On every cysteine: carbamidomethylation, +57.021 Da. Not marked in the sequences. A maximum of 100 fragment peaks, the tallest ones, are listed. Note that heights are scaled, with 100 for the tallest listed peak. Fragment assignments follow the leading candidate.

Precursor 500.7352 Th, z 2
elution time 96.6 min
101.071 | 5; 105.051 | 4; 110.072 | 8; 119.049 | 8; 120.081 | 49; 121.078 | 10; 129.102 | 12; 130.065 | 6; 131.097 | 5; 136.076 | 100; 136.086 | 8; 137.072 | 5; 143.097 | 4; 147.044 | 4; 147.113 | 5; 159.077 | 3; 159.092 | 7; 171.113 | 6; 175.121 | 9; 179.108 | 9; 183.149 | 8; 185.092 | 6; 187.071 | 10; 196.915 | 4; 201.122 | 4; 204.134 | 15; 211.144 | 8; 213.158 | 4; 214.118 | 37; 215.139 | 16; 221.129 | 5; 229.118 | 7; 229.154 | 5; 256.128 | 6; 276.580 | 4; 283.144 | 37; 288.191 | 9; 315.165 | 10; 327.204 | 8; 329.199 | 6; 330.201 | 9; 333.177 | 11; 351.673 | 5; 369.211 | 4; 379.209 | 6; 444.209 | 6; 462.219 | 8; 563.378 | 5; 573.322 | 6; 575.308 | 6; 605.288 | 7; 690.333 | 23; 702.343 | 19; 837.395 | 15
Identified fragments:
147.113	y1 +K
204.134	y2 +G
333.177	y3 +E
462.219	y4 +E
575.308	y5 +I
690.333	y6 +D
837.395	y7 +F
129.102	y1-H2O
315.165	y3-H2O
444.209	y4-H2O
283.144	a2
159.077	EG-CO internal
187.071	EG internal
201.122	DI-CO internal
229.118	DI internal
120.081	immonium F
136.076	immonium Y
Best candidate: YFDIEEGK
Posterior probability: 99%
PTMs: none | Bonds covered: 7 of 7 | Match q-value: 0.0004 | Neutral mass: 999.456 Da | Residues the ladder does not order: none

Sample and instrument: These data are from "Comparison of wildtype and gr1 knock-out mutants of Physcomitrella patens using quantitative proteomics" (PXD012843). Source organism: Physcomitrium patens. Conditions of this sample: material: protonema; treatment: high light; time: 1 h; mixed genotypes: wild type background (plastid roGFP2 sensor line) and gr1 knockout. Enzyme used for proteolysis: trypsin. Fragment spectra were generated by HCD and measured on Q Exactive.